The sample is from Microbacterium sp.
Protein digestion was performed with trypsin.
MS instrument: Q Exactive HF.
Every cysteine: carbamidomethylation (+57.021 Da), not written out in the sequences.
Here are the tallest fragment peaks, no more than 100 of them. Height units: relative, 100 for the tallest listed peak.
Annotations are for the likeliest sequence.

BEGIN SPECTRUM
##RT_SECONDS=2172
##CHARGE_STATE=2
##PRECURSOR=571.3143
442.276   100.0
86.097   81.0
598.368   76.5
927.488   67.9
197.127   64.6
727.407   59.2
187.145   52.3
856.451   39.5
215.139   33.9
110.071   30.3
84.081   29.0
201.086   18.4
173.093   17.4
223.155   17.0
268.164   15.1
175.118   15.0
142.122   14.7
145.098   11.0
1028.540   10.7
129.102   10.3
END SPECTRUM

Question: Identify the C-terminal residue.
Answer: Arginine (R)

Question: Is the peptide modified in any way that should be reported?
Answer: Nope.

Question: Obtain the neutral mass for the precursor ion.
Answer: With 1.00728 as the proton mass, (m/z − 1.00728) × 2 = 1140.614 Da.

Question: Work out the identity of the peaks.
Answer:
| m/z | ion |
|---|---|
| 175.118 | y1 |
| 442.276 | y4 |
| 598.368 | y6 |
| 727.407 | y7 |
| 856.451 | y8 |
| 927.488 | y9 |
| 1028.540 | y10 |
| 215.139 | b2 |
| 197.127 | b2-H2O |
| 268.164 | b3-H2O |
| 187.145 | a2 |
| 145.098 | int TA-CO |
| 173.093 | int TA |
| 201.086 | int AE |
| 86.097 | immonium L/I |

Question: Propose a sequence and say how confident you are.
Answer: LTAEEGVPLGR (prob. 0.99)